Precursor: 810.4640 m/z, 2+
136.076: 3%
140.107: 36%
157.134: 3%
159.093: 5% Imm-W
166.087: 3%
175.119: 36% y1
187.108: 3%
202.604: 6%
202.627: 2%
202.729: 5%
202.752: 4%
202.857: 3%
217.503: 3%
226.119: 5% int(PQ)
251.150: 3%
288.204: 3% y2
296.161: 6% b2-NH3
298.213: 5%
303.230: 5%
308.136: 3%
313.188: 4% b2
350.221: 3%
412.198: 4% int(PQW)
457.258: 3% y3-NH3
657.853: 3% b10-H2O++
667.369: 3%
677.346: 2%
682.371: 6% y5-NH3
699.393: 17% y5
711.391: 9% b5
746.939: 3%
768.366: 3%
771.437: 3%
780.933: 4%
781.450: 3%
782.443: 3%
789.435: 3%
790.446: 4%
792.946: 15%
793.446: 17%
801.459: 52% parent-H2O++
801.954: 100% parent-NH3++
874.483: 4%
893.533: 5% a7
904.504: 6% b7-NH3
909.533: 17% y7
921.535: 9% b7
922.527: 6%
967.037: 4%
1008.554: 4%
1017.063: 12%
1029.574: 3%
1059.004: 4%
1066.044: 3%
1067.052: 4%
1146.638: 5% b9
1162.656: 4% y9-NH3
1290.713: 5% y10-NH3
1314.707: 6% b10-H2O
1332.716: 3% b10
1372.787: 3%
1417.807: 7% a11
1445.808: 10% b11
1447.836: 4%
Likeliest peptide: QK(+56.03)QNRPIPQWIR, fairly confident, 90%
PTMs: propionylation on K2 | Molecular formula: C73H118N24O18 | Calculated mass: 1618.9056 Da | Observed mass: 1618.913 Da | Residues the ladder does not order: Q1-K2, Q3-R5, P6-I7, P8-Q9

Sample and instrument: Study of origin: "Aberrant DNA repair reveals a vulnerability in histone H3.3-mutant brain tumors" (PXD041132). Origin (species): Homo sapiens. Sample conditions: strain: U2OS; material: cells (histone gel bands from total extract). Digestion of the proteins employed trypsin. Instrument: Q Exactive HF, HCD.